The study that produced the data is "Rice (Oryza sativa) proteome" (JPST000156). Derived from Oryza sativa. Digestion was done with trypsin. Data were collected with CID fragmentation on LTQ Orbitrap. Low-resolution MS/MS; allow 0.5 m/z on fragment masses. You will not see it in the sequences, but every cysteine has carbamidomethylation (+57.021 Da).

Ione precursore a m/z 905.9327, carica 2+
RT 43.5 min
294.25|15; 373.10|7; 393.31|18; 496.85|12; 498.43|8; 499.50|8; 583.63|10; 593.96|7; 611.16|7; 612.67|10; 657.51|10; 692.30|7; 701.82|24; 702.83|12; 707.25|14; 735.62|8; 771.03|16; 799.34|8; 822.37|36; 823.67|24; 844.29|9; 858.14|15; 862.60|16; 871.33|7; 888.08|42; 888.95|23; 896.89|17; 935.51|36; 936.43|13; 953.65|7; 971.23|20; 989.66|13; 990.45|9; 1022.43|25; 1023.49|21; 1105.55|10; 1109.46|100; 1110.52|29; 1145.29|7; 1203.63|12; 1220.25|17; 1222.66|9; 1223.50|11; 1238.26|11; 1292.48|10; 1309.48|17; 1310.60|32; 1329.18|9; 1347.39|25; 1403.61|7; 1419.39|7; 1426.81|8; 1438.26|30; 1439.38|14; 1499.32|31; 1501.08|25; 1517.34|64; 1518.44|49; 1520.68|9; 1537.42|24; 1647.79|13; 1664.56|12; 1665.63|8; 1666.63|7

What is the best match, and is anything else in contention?
ICVEAESSLDNEAVFK
Confidence in the match: 99%

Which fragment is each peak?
{"294.25": "y2", "373.10": "b3", "393.31": "y3", "707.25": "y6", "771.03": "b7-H2O", "822.37": "y7", "858.14": "b8-H2O", "896.89": "prec-H2O++", "935.51": "y8", "936.43": "y8 M+1", "971.23": "b9-H2O", "1022.43": "y9", "1023.49": "y9 M+1", "1109.46": "y10", "1110.52": "y10 M+1", "1238.26": "y11", "1292.48": "y12-NH3", "1309.48": "y12", "1347.39": "b12", "1438.26": "y13", "1439.38": "y13 M+1", "1517.34": "b14", "1518.44": "b14 M+1", "1537.42": "y14", "1664.56": "b15", "1665.63": "b15 M+1"}

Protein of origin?
Pyruvate kinase (Os04g0677500, Q0J908), residues 352 to 367.